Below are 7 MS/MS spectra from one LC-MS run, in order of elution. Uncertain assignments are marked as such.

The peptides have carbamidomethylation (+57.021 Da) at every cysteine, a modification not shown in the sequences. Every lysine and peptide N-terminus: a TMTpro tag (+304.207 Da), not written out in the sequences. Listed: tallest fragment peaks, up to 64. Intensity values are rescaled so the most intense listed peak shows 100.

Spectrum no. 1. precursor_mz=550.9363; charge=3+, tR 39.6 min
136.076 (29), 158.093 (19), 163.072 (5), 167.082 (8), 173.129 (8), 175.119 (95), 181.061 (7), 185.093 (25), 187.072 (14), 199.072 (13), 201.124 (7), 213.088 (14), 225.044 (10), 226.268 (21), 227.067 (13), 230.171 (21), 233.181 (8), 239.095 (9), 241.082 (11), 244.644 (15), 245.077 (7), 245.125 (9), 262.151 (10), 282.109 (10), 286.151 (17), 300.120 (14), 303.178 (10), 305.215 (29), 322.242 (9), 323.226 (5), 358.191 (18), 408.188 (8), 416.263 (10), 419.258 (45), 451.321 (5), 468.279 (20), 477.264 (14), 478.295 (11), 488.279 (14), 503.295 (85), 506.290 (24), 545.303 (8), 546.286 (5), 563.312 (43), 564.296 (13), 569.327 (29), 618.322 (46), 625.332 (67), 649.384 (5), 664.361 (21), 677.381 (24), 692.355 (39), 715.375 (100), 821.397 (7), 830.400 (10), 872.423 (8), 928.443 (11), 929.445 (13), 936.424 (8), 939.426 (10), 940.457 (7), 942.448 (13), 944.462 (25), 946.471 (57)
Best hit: NSGEEDPDSLQR
How sure: confident
Mods: only the fixed ones
Bond coverage: 11 of 11
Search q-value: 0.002
Measured neutral mass: 1649.787 Da
Fragment ions:
175.119: y1
303.178: y2
416.263: y3
503.295: y4
618.322: y5
715.375: y6
358.191: y6++
830.400: y7
419.258: b1
506.290: b2
563.312: b3
692.355: b4
821.397: b5
936.424: b6
158.093: y1-NH3
286.151: y2-NH3
488.279: b2-H2O
545.303: b3-H2O
546.286: b3-NH3
478.295: a2
664.361: a4
173.129: int(SL-CO)
185.093: int(DP-CO)
187.072: int(GE)
201.124: int(SL)
213.088: int(DP)
227.067: int(ED-H2O)
245.077: int(ED)
282.109: int(PDS-H2O)
300.120: int(PDS)
305.215: whole tag

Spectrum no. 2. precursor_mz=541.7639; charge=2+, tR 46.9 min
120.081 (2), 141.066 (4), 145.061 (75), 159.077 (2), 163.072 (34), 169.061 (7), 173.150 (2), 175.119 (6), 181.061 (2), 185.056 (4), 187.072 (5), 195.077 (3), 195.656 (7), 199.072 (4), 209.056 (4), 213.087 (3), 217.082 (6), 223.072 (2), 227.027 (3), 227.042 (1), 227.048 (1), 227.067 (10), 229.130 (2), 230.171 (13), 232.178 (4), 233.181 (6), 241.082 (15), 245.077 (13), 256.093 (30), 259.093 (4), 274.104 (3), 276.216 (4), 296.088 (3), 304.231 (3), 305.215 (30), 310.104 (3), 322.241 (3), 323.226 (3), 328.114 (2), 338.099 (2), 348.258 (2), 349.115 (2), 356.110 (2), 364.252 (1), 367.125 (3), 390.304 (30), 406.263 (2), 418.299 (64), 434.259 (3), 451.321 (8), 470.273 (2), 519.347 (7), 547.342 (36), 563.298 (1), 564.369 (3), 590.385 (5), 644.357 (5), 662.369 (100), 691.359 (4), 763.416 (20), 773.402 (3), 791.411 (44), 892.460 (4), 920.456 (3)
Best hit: not identified
Measured neutral mass: 1081.513 Da

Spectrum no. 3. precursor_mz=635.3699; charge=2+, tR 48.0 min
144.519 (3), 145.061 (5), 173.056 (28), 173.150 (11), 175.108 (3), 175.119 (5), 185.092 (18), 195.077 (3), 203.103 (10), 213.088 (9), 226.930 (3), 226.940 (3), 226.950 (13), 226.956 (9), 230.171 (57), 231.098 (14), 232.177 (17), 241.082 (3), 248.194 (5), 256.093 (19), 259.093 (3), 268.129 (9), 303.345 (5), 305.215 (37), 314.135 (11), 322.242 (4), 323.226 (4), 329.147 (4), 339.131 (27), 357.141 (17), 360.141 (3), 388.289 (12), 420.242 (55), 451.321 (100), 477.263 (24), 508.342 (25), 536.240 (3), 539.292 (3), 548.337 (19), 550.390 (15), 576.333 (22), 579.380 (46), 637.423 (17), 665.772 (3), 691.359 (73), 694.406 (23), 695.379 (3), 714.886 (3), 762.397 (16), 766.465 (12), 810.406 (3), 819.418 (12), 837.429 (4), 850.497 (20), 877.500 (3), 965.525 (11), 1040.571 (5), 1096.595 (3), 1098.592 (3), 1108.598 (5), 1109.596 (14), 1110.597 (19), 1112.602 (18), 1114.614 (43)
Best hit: no reliable match
Measured neutral mass: 1268.725 Da

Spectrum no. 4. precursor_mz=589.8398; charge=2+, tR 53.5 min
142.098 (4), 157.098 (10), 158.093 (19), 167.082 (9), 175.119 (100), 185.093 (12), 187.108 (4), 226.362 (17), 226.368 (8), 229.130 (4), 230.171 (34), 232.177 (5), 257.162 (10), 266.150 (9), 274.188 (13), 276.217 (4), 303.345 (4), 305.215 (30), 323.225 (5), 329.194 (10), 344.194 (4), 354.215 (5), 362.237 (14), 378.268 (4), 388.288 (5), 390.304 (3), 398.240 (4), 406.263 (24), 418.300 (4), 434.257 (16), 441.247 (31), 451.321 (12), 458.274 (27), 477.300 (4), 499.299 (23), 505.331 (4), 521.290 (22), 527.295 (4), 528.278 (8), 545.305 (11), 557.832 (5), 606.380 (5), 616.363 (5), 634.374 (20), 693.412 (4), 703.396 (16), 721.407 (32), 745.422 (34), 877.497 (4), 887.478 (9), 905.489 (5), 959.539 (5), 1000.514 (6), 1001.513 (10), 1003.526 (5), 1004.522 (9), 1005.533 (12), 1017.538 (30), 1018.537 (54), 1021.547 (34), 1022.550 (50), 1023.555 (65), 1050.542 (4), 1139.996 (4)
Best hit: ESLSPSVR
How sure: fairly confident
Mods: only the fixed ones
Bond coverage: 6 of 7
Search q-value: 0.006
Measured neutral mass: 1177.665 Da
Fragment ions:
175.119: y1
274.188: y2
458.274: y4
545.305: y5
745.422: y7
434.257: b1
521.290: b2
634.374: b3
721.407: b4
905.489: b6
158.093: y1-NH3
257.162: y2-NH3
344.194: y3-NH3
441.247: y4-NH3
527.295: y5-H2O
528.278: y5-NH3
616.363: b3-H2O
703.396: b4-H2O
887.478: b6-H2O
406.263: a1
606.380: a3
693.412: a4
877.497: a6
157.098: int(SP-CO)
167.082: int(SP-H2O)
185.093: int(SP)
187.108: int(SV)
305.215: whole tag

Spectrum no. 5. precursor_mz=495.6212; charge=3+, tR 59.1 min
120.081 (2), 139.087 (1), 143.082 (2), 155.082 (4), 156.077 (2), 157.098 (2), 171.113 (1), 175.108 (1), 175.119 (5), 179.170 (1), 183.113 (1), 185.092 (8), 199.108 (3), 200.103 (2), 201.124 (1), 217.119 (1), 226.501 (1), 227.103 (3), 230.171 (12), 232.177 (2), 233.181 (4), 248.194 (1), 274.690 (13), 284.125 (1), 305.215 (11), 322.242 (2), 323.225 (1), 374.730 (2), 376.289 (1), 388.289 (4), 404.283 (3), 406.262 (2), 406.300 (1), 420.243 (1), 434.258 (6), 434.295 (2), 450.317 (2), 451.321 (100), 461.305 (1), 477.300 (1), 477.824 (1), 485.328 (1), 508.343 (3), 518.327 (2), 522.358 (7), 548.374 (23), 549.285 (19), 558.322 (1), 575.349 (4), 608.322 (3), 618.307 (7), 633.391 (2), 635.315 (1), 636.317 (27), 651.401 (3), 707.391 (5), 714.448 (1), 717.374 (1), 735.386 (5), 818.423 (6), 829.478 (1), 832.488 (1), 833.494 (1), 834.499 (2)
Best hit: EDSVTTPK
How sure: fairly confident
Mods: only the fixed ones
Bond coverage: 6 of 7
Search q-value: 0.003
Measured neutral mass: 1483.842 Da
Fragment ions:
451.321: y1
548.374: y2
274.690: y2++
434.258: b1
549.285: b2
636.317: b3
735.386: b4
434.295: y1-NH3
618.307: b3-H2O
717.374: b4-H2O
818.423: b5-H2O
406.262: a1
608.322: a3
707.391: a4
171.113: int(TP-CO)
183.113: int(VT-H2O)
199.108: int(TP)
201.124: int(VT)
305.215: whole tag

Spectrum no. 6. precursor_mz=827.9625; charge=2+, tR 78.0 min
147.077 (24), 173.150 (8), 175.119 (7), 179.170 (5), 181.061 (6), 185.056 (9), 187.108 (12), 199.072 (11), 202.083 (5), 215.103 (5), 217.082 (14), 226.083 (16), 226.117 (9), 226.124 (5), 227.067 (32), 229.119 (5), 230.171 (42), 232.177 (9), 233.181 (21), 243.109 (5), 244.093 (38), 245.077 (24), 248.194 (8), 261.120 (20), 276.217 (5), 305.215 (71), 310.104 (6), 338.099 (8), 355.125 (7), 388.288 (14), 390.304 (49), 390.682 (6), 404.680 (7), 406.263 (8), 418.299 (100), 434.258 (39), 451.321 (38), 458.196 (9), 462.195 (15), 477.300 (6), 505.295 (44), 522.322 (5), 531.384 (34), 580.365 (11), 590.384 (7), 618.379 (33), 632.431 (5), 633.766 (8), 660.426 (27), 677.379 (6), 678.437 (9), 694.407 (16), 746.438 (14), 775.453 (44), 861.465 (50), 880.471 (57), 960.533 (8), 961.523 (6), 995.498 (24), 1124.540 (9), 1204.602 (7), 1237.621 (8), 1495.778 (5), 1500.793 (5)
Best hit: none found
Measured neutral mass: 1653.910 Da

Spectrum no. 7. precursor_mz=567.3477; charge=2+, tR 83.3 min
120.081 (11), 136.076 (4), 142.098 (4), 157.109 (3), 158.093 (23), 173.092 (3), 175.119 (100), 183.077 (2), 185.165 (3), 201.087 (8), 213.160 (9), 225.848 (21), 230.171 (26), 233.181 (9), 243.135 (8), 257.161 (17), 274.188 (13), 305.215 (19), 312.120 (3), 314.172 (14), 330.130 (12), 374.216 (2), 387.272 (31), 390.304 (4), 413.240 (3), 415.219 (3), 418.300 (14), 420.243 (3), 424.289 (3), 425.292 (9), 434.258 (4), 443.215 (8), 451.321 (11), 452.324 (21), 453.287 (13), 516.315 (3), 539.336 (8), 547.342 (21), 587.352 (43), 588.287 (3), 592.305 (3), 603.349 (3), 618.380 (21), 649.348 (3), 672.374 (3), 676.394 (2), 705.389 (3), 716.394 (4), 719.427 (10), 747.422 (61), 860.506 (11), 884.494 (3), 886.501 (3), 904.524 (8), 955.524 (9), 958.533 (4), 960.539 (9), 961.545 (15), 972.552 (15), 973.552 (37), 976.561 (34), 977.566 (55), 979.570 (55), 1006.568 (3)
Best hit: LEAEIVR
How sure: fairly confident
Mods: only the fixed ones
Bond coverage: 6 of 6
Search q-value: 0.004
Measured neutral mass: 1132.681 Da
Fragment ions:
175.119: y1
274.188: y2
387.272: y3
516.315: y4
587.352: y5
716.394: y6
418.300: b1
547.342: b2
618.380: b3
747.422: b4
860.506: b5
157.109: y1-H2O
158.093: y1-NH3
257.161: y2-NH3
390.304: a1
719.427: a4
173.092: int(EA-CO)
183.077: int(EA-H2O)
185.165: int(IV-CO)
201.087: int(EA)
213.160: int(IV)
243.135: int(EI)
312.120: int(EAE-H2O)
314.172: int(AEI)
330.130: int(EAE)
413.240: int(AEIV)
443.215: int(EAEI)
305.215: whole tag

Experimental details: Sample source (organism): Rattus norvegicus. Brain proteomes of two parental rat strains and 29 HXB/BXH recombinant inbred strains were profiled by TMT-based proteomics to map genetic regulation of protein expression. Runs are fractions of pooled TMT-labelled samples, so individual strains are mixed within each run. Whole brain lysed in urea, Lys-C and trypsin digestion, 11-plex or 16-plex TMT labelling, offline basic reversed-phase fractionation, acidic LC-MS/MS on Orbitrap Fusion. Recorded for this sample: material: whole brain. The proteins were cleaved with trypsin. Spectra were recorded on Orbitrap Fusion using HCD fragmentation.